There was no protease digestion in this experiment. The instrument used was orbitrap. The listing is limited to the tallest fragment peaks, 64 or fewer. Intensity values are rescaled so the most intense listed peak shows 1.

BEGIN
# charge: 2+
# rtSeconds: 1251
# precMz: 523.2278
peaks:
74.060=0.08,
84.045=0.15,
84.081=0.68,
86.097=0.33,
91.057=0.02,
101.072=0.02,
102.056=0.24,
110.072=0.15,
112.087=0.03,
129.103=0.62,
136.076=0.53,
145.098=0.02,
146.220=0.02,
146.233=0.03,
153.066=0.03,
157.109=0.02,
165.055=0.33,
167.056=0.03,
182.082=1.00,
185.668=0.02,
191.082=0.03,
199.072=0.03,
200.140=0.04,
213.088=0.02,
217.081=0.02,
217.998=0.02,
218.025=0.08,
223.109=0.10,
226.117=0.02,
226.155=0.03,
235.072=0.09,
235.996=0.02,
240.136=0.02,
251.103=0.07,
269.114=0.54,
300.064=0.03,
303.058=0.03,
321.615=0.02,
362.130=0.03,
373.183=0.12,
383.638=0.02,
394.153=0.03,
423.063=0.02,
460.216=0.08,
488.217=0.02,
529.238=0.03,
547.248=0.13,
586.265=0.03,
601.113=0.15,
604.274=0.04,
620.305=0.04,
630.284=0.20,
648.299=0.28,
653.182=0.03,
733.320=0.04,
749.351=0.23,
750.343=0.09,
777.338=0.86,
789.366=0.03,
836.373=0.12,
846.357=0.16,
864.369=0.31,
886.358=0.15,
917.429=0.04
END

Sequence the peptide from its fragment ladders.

The precursor m/z of 523.2278 at charge 2+ translates to a neutral mass of 1044.441 Da.

b series, read from the N-terminus, beginning at a proton (1.007):
b(n) 373.183: +372.176 = perhaps W + W
b(n) 460.216: +87.033 = S
b(n) 547.248: +87.032 = S
b(n) 648.299: +101.051 = T
b(n) 777.338: +129.039 = E
b(n) 864.369: +87.031 = S
Step from the last b ion to MH+ less water: 163.07 = Y

Together the steps give [372.176 Da]SSTESY, with each open stretch written as its mass.

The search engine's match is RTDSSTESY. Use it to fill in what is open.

The gap of 372.176 is RTD, calculated 372.176.
The whole peptide comes to 1044.436 Da, against 1044.441 measured.

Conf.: 0.99
Identified fragments:
y1	182.082
b7	777.338
y2	269.114
immonium Y	136.076
b8	864.369
b6	648.299
immonium E	102.056
b6-H2O	630.284
b8-H2O	846.357
immonium E-H2O	84.045
b5	547.248
b3	373.183
a8	836.373
b4	460.216
immonium T	74.060
y2-H2O	251.103
a6	620.305
b5-H2O	529.238
int(TD-H2O)	199.072
immonium R-NH3	112.087
int(TD)	217.081